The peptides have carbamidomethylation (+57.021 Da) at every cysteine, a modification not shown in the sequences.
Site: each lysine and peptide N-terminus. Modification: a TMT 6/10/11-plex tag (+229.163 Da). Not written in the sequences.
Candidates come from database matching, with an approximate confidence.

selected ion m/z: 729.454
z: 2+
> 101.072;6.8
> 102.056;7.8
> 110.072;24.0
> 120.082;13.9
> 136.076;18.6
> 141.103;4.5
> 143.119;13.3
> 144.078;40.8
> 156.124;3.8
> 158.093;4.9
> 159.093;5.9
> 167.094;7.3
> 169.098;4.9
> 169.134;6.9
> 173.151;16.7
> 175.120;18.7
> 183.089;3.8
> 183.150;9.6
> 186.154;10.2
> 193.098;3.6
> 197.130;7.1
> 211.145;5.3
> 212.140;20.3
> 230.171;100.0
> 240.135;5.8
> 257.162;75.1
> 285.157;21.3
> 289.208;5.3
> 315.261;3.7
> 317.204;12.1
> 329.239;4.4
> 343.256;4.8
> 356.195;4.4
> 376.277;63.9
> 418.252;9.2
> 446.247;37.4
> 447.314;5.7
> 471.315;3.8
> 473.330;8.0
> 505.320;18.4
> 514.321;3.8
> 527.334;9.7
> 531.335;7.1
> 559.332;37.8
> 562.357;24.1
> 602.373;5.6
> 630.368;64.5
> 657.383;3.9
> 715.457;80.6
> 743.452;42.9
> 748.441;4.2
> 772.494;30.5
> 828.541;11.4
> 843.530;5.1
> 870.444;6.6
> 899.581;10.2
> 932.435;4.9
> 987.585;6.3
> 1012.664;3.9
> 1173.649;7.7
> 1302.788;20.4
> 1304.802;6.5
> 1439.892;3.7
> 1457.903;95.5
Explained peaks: {"376.28": "y1", "505.32": "y2", "715.46": "y4", "828.54": "y5", "899.58": "y6", "1012.66": "y7", "317.20": "b1", "446.25": "b2", "559.33": "b3", "630.37": "b4", "743.45": "b5", "562.36": "y8-18(2+)", "289.21": "a1", "418.25": "a2", "531.34": "a3", "602.37": "a4", "1457.90": "precursor", "102.06": "imm E", "230.17": "cleaved tag"}
Suggested sequence: SEIALPIEK
Confidence: 0.99
Calculated monoisotopic mass: 1456.8907 Da
From protein: PaaI family thioesterase (H16_A1532, Q0KBF7)
Measured neutral mass: 1456.893 Da
Order not shown by the fragments: P6-I7

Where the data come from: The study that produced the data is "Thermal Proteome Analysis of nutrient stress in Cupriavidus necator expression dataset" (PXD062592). The sample analysed here came from Cupriavidus necator H16. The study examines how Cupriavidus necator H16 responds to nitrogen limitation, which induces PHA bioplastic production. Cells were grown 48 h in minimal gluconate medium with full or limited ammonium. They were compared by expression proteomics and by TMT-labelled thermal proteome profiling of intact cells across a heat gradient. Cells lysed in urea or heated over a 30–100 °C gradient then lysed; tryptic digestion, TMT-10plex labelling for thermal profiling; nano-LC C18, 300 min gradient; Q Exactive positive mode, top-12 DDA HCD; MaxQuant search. The sample: strain: H16; material: cells. The proteins underwent trypsin digestion. The mass spectrometer was Q Exactive. The software merged each recognised isotope cluster into one peak at charge 1.